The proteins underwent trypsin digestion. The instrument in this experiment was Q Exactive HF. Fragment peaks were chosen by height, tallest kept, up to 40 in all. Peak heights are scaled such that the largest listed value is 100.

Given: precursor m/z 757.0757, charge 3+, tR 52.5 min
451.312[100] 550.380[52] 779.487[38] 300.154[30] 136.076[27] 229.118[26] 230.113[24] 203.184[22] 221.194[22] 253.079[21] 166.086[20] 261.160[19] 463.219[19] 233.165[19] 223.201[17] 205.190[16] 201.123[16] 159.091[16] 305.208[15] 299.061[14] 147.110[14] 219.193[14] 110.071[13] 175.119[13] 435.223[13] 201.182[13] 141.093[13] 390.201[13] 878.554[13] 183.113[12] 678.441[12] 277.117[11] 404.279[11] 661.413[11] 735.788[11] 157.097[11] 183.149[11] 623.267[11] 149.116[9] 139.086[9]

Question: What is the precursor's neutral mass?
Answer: The m/z less the proton mass (1.00728), all multiplied by 3, is 2268.205 Da.

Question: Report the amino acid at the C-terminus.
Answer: It is lysine (K).

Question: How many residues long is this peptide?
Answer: Number of residues: 17.

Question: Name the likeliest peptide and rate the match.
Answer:
#1 LDAYINNC[Carbamidomethyl]LNSLVTQVK[iTRAQ8plex]	99%

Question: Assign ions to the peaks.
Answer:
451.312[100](y1) 550.380[52](y2) 779.487[38](y4) 300.154[30](b3) 136.076[27](imm(Y)) 229.118[26](b2) 230.113[24](int TQ) 203.184[22](?) 221.194[22](?) 253.079[21](?) 166.086[20](?) 261.160[19](?) 463.219[19](b4) 233.165[19](?) 223.201[17](?) 205.190[16](?) 201.123[16](a2) 159.091[16](?) 305.208[15](?) 299.061[14](?) 147.110[14](?) 219.193[14](?) 110.071[13](?) 175.119[13](?) 435.223[13](a4) 201.182[13](?) 141.093[13](?) 390.201[13](?) 878.554[13](y5) 183.113[12](?) 678.441[12](y3) 277.117[11](?) 404.279[11](?) 661.413[11](y3-NH3) 735.788[11](?) 157.097[11](?) 183.149[11](?) 623.267[11](?) 149.116[9](?) 139.086[9](?)

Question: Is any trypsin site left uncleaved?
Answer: No site was missed.